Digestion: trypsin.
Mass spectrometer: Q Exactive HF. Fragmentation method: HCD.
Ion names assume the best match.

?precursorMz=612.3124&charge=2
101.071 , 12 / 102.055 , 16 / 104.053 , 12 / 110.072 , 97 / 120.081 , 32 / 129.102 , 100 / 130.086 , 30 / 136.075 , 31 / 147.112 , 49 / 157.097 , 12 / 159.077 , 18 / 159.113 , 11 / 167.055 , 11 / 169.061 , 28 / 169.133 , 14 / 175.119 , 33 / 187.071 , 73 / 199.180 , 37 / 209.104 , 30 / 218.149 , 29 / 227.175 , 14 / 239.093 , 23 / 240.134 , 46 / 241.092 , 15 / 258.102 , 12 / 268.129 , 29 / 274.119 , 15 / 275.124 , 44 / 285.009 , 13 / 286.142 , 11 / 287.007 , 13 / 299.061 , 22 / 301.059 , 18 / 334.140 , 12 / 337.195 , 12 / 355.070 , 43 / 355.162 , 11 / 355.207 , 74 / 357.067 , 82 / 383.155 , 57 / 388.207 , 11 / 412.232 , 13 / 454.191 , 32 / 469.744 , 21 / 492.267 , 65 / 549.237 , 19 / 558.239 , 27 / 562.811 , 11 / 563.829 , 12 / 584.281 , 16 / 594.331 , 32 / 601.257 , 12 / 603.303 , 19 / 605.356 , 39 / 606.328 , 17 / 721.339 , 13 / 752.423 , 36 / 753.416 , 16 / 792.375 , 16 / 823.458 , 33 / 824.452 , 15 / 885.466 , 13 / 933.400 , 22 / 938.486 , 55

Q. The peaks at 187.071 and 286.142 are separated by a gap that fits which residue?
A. Taking the difference yields 99.071, in agreement with valine (V), residue mass 99.068.

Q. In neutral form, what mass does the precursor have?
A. 1222.610 Da. Working: subtract the proton mass 1.00728 from the m/z, then multiply by 2.

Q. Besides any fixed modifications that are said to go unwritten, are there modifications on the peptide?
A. Negative.

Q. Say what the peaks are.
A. 147.112: y1, 218.149: y2, 355.207: y3, 492.267: y4, 605.356: y5, 752.423: y6, 823.458: y7, 412.232: y7++, 938.486: y8, 469.744: y8++, 187.071: b2, 286.142: b3, 129.102: y1-H2O, 130.086: y1-NH3, 337.195: y3-H2O, 169.061: b2-H2O, 268.129: b3-H2O, 383.155: b4-H2O, 454.191: b5-H2O, 601.257: b6-H2O, 102.055: a1, 159.077: a2, 603.303: p-H2O++, 157.097: int. GV, 209.104: int. HA, 275.124: int. HH, 334.140: int. DAF, 388.207: int. IHH, 110.072: Imm-H, 120.081: Imm-F

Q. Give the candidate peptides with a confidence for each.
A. EGVDAFIHHAK
Certainty: 99%

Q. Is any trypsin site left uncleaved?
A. No missed sites.

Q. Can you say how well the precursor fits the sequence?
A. Taking 612.3120 as the calculated m/z, the error equals +0.6 ppm.

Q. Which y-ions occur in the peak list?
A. y1, y2, y3, y4, y5, y6, y7 and y8.